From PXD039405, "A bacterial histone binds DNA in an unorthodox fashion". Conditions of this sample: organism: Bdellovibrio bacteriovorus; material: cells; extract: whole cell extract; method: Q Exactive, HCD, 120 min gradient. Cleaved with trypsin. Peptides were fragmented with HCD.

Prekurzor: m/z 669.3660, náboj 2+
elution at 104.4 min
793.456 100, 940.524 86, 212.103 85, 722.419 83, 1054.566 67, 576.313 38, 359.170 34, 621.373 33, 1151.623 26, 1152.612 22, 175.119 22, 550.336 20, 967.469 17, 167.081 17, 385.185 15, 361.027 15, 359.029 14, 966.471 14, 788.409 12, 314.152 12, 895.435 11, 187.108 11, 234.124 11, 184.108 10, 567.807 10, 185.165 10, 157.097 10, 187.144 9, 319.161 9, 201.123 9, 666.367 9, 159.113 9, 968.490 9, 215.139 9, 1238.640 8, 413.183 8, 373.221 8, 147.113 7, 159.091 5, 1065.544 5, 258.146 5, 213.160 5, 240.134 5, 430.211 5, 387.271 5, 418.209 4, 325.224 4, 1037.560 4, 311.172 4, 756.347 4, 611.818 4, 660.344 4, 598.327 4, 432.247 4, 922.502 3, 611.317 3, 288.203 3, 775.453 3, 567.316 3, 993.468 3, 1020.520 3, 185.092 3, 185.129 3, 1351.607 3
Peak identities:
ion	m/z
y1 +R	175.119
y2 +I	288.203
y3 +V	387.271
y4 +Y	550.336
y5 +A	621.373
y6 +T	722.419
y7 +A	793.456
y8 +F	940.524
y9 +N	1054.566
y10 +P	1151.623
y10++	576.313
y11 +S	1238.640
b2 +VS	187.108
y7-H2O	775.453
y10-NH3++	567.807
y11-NH3++	611.317
a2	159.113
internal SP-H2O	167.081
internal PN-CO	184.108
internal SP	185.092
internal VI-CO	185.165
internal PN	212.103
internal VI	213.160
internal PNF	359.170
internal PNFA	430.211
y11-NH3++ M+1	611.818
Peptide matches:
1. VSPNFATAYVIR (confident, 99%)
Molecular formula: C62H96N16O17 | Calculated monoisotopic mass: 1336.7139 Da | Precursor mass error: +2.6 ppm | Cleavages seen: 11 of 11 | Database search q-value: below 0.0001 | Protein's organism: Bdellovibrio bacteriovorus | Neutral mass: 1336.717 Da | Stretches of unproven order: none
Apparently also in the isolation window: VGTIAGC[+57.0215]FVIDGK (2+), giving y1 147.113, b2 157.097, b3 258.146, y3 319.161, y4 432.247, y8 895.435, y9 966.471